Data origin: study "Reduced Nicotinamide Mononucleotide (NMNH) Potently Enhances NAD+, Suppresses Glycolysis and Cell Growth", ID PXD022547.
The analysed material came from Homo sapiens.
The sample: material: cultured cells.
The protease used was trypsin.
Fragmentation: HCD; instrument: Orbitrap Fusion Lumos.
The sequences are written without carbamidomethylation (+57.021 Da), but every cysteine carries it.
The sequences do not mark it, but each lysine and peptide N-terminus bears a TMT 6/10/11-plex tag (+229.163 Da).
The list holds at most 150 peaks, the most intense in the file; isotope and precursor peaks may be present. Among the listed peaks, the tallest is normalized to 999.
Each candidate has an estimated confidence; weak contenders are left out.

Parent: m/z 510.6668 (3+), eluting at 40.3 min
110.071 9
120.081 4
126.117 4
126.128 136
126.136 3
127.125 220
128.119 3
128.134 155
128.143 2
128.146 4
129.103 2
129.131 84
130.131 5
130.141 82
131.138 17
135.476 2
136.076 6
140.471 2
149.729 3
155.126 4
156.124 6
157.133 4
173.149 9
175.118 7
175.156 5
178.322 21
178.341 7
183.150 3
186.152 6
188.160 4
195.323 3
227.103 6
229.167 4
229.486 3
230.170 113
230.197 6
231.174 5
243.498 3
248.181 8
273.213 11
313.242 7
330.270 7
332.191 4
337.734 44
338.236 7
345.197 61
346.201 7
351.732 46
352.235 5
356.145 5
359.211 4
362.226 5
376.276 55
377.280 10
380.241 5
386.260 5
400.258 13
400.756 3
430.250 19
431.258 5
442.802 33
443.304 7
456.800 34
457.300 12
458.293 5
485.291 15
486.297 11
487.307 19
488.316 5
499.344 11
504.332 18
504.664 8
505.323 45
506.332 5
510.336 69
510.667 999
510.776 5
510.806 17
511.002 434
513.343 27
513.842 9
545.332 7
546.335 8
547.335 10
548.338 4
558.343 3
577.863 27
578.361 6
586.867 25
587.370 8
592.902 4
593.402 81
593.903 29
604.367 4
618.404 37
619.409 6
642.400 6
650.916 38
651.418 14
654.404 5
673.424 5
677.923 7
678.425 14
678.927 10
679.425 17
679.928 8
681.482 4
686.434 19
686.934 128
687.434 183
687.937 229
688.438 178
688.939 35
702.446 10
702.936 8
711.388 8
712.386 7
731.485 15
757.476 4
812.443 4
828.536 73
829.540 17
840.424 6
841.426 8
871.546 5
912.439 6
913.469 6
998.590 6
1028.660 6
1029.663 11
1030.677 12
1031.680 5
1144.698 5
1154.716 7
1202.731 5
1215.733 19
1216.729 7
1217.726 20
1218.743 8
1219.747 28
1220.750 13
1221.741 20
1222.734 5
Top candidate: DKPLLEK
Estimated probability: 65%
Alternative assignments: DKLPLEK [10%]
The peaks leave doubt about the order of one residue pair.
Neutral mass: 1528.979 Da
Peak labels for the leading candidate:
376.276	y1
505.323	y2
618.404	y3
731.485	y4
828.536	y5
593.402	y6++
345.197	b1
351.732	b2++
400.258	b3++
456.800	b4++
513.343	b5++
1154.716	b6
577.863	b6++
487.307	y2-H2O
504.332	b5-H2O++
510.667	precursor+++
681.482	internal KPLL
230.170	cleaved tag
126.117	reporter ion
126.128	reporter ion
126.136	reporter ion
127.125	reporter ion
128.134	reporter ion
129.131	reporter ion
130.131	reporter ion
130.141	reporter ion
131.138	reporter ion
231.174	cleaved tag M+1
346.201	b1 M+1
352.235	b2++ M+1
377.280	y1 M+1
400.756	b3++ M+1
457.300	b4++ M+1
511.002	precursor+++ M+1
513.842	b5++ M+1
578.361	b6++ M+1
593.903	y6++ M+1
619.409	y3 M+1
829.540	y5 M+1